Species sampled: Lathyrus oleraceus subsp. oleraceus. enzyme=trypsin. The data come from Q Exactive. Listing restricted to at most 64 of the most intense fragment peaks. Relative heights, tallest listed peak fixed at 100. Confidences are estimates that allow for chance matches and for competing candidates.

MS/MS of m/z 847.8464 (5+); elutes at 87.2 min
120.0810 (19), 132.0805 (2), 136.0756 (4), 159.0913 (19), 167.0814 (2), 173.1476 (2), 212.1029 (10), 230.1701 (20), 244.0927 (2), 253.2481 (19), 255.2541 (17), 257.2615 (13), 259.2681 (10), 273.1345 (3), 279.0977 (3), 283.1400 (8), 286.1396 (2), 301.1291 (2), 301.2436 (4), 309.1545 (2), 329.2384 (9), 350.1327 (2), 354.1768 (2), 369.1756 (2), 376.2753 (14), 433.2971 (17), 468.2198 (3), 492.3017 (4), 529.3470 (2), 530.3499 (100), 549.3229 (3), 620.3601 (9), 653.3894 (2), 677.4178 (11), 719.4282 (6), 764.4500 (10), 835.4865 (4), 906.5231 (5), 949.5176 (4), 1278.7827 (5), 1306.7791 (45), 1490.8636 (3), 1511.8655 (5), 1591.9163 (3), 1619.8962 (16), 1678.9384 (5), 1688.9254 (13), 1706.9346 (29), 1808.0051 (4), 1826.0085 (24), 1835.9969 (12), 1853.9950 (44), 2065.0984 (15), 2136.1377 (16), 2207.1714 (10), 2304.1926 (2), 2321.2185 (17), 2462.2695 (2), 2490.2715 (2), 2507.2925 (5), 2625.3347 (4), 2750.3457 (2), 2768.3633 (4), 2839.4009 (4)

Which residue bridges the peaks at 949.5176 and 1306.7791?
The interval measures 357.2615 and matches lysine (K) with a TMT 6/10/11-plex tag, residue mass 357.2579.

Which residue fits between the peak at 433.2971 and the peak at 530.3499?
The step is 97.0528; proline (P) has residue mass 97.0528 and matches it.

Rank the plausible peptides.
#1 [TMT6plex]-VYGAVTEK[TMT6plex]PSESFPNAANWYDAVSSSLAASFPGK[TMT6plex]	99%

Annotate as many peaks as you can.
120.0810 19 immonium F
132.0805 2 ?
136.0756 4 immonium Y
159.0913 19 immonium W
167.0814 2 ?
173.1476 2 ?
212.1029 10 PN internal
230.1701 20 tag ion
244.0927 2 ?
253.2481 19 ?
255.2541 17 ?
257.2615 13 ?
259.2681 10 ?
273.1345 3 NW-28 internal
279.0977 3 YD internal
283.1400 8 PNA internal
286.1396 2 DAV internal
301.1291 2 NW internal
301.2436 4 a1
309.1545 2 ?
329.2384 9 b1
350.1327 2 YDA internal
354.1768 2 PNAA internal
369.1756 2 ?
376.2753 14 y1
433.2971 17 y2
468.2198 3 PNAAN internal
492.3017 4 b2
529.3470 2 ?
530.3499 100 y3
549.3229 3 b3
620.3601 9 b4
653.3894 2 ?
677.4178 11 y4
719.4282 6 b5
764.4500 10 y5
835.4865 4 y6
906.5231 5 y7
949.5176 4 b7
1278.7827 5 a8
1306.7791 45 b8
1490.8636 3 b10
1511.8655 5 ?
1591.9163 3 a11
1619.8962 16 b11
1678.9384 5 a12
1688.9254 13 b12-18
1706.9346 29 b12
1808.0051 4 ?
1826.0085 24 a13
1835.9969 12 b13-18
1853.9950 44 b13
2065.0984 15 b15
2136.1377 16 b16
2207.1714 10 b17
2304.1926 2 b18-17
2321.2185 17 b18
2462.2695 2 ?
2490.2715 2 b19-17
2507.2925 5 b19
2625.3347 4 ?
2750.3457 2 ?
2768.3633 4 b21-17
2839.4009 4 b22-17

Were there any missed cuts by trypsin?
Count: 0.

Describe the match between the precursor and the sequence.
Using the theoretical m/z of 847.8439, one obtains an error of +2.9 ppm.

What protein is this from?
Translation elongation factor EF1B beta/delta subunit guanine nucleotide exchange domain-containing protein (KIW84_020638, A0A9D4Y628, Pisum sativum), residues 39 to 72.

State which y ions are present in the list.
y1, y2, y3, y4, y5, y6 and y7.